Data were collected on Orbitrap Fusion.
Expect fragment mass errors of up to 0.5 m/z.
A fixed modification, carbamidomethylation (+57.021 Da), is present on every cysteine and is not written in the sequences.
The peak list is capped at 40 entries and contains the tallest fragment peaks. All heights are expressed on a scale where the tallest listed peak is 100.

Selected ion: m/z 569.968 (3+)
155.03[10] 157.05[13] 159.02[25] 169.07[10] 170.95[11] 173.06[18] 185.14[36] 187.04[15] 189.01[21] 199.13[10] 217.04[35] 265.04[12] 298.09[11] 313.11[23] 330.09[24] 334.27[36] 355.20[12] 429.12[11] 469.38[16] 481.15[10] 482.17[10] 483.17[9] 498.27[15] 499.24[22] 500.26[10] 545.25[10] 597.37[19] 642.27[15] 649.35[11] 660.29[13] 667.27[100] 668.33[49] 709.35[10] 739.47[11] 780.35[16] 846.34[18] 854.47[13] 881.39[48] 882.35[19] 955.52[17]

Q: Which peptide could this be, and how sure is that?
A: SELVANNVTLPAGEQR[+10.0083]
Match confidence: 99%
Other possibilities: none

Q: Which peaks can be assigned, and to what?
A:
- 667.27: y6
- 668.33: y6 iso1
- 881.39: y8
- 185.14: y1
- 334.27: y6 2+
- 217.04: b2
- 330.09: b3
- 313.11: y2
- 499.24: y4
- 189.01: a2
- 882.35: y8 iso1
- 780.35: y7
- 157.05: y2 2+
- 429.12: b4
- 649.35: y6-H2O
- 481.15: y4-H2O